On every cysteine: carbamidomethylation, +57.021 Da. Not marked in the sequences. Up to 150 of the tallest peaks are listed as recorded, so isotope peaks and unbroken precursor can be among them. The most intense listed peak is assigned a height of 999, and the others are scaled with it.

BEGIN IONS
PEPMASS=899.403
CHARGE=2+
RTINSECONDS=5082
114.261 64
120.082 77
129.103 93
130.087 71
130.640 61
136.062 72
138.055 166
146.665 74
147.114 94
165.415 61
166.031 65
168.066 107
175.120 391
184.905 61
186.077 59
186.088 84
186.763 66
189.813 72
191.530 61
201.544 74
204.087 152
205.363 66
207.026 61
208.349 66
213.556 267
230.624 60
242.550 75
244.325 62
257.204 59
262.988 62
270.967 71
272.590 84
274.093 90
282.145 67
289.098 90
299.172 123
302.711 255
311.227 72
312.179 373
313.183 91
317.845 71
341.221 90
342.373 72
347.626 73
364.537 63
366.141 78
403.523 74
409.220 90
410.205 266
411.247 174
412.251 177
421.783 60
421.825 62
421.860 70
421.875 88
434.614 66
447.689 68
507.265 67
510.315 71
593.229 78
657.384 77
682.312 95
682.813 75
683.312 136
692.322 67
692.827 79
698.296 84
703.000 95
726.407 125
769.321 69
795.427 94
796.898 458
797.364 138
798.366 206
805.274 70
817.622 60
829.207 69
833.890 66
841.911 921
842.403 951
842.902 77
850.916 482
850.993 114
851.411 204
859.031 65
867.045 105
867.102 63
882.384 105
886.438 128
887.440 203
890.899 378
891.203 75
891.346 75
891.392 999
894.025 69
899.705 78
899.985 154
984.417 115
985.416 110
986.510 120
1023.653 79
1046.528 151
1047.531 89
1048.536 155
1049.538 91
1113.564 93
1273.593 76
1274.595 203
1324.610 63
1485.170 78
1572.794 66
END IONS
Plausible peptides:
* QGLQCQVCS[+79.9663]FVVHR | 99%
PTMs: phosphorylation on S9; Chemical formula: C72H117N24O24PS2; Calculated mass: 1796.7852 Da; Backbone bonds with an ion: 8 of 13; Protein match: Protein kinase C gamma type (PRKCG, P05129); Organism: Homo sapiens; Measured neutral mass: 1796.791 Da
Peak identities:
m/z 120.082: immonium F
m/z 175.120: y1
m/z 186.088: b2
m/z 282.145: b3-NH3
m/z 299.172: b3
m/z 312.179: y2
m/z 313.183: y2 iso1
m/z 409.220: b4-H2O
m/z 410.205: b4-NH3
m/z 411.247: y3
m/z 510.315: y4
m/z 657.384: y5
m/z 698.296: b6-NH3
m/z 726.407: y6-H3PO4
m/z 797.364: b7-NH3
m/z 886.438: y7-H3PO4
m/z 984.417: y7
m/z 985.416: y7 iso1
m/z 1113.564: y9-H3PO4
m/z 1273.593: y10-H3PO4

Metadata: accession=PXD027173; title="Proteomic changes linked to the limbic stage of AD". The sample was obtained from Homo sapiens. Sample conditions: material: brain tissue, perirhinal cortex; clinical group: Alzheimer's disease (Braak stage III-IV); extract: Fe(III)-IMAC phosphopeptide enrichment. The proteins had been digested by trypsin. Fragmentation was carried out by HCD, with Q Exactive HF as the instrument.